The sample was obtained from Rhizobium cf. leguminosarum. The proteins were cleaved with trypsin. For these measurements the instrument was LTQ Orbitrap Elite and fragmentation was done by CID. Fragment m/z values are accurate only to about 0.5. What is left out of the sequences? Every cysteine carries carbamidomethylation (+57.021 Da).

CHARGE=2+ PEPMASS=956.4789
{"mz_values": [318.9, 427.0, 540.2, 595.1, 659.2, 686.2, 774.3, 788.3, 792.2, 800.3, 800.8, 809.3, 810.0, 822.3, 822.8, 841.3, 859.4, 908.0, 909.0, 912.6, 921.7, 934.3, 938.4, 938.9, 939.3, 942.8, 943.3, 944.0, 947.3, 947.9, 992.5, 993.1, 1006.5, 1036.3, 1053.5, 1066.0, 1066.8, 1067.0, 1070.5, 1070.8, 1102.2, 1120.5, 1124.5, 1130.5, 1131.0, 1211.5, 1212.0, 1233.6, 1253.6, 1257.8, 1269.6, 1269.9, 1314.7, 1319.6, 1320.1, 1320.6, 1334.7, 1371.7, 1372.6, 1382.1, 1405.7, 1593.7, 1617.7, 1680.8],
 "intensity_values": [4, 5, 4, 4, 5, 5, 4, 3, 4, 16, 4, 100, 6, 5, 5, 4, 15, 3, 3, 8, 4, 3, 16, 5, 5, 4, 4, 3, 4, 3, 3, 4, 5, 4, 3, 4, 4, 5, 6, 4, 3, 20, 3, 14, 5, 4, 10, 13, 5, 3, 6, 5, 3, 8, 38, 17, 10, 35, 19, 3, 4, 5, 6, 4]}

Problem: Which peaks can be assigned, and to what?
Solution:
659.2  y6
788.3  y7 +E
859.4  y8 +A
1006.5  y9 +F
1120.5  y10 +N
1233.6  y11 +L
1334.7  y12 +T
1405.7  y13 +A
1617.7  y15 +PD
809.3  y15²⁺
792.2  b7
1053.5  b9 +NF
1124.5  b10 +A
1253.6  b11 +E
1593.7  b14 +NLL
1680.8  b15 +S
841.3  y8-H2O
800.3  y15-H2O²⁺
774.3  b7-H2O

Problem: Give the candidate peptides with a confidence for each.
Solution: FFPDATLNFAENLLSGR
Match probability: 99%
Next best: none in contention